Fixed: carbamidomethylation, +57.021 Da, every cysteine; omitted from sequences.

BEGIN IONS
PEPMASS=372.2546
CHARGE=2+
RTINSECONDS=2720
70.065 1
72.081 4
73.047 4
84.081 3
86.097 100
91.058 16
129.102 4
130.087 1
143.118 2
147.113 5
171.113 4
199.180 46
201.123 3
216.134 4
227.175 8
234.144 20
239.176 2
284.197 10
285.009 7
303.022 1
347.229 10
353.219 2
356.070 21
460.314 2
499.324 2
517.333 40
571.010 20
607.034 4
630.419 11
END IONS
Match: ILGLLSK - 50% / LLGLLSK - 50%
Observed mass: 742.495 Da
Fragment matches (top candidate):
imm(K-NH3)	84.081
imm(L/I)	86.097
y1-H2O	129.102
y1-NH3	130.087
int. LG-CO	143.118
y1	147.113
int. LG	171.113
a2	199.180
int. LS	201.123
y2-H2O	216.134
b2	227.175
y2	234.144
b3	284.197
y3	347.229
y4	460.314
y5-H2O	499.324
y5	517.333
y6	630.419

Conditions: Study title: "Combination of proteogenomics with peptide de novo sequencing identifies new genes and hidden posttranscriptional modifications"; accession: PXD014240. Biological source: Sordaria macrospora. Proteogenomics study refining the genome annotation of the model fungus Sordaria macrospora by combining database searches, six-frame translation and de novo peptide sequencing. Wild-type mycelium was grown in different media (BMM, CM, SWG) and for different times (2 to 7 days) to cover developmental and physiological states, including detection of A-to-I RNA editing events. Recorded for this sample: strain: R19027 (wild type); genotype: wild type; genome: PRJNA391581; material: mycelium; time: 7 days; medium: BMM liquid medium; method: trypsin digestion, pH 8. Enzyme used for proteolysis: trypsin.